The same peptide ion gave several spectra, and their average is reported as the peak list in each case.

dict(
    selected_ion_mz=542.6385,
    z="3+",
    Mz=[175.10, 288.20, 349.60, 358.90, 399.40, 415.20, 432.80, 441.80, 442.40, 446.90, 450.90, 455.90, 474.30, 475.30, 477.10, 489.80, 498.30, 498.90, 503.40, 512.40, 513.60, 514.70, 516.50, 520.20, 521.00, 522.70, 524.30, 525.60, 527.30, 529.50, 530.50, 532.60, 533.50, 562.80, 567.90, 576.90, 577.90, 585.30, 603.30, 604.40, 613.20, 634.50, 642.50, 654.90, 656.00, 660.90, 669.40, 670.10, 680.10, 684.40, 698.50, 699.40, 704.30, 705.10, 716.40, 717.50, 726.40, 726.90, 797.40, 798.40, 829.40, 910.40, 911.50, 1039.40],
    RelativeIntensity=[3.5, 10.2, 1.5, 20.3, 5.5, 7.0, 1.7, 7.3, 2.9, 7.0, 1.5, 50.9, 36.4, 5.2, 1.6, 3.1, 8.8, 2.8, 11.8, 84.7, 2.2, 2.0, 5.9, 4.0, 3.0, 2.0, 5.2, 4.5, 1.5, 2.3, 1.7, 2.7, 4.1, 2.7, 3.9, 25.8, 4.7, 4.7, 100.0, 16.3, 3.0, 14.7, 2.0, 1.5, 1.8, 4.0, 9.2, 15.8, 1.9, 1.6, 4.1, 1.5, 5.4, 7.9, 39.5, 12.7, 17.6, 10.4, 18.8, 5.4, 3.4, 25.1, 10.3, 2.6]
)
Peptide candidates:
* LLHGSFAALLEDALR 99%
Mods: none
Formula: C74H120N20O21
Theoretical neutral mass: 1624.8937 Da
Explained intensity: 81%
Bond coverage: 7 of 14
Stretches of unproven order: L1-A8
Fragment matches:
y1	175.10
y2	288.20
y6^2	358.90
b8^2	399.40
y7^2	415.20
y8-H2O^2	441.80
b9^2	455.90
y4	474.30
y4 M+1	475.30
b10-H2O^2	503.40
b10^2	512.40
b11-H2O^2	567.90
b11^2	576.90
y5-H2O	585.30
y5	603.30
y5 M+1	604.40
b12^2	634.50
b13-H2O^2	660.90
b13^2	670.10
y6	716.40
y6 M+1	717.50
b7 or b14^2	726.40
b8	797.40
b8 M+1	798.40
y7	829.40
b9	910.40
b9 M+1	911.50

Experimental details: Sample from Rattus norvegicus. The experiment used CID for fragmentation. Fragment tolerance: 0.5 m/z.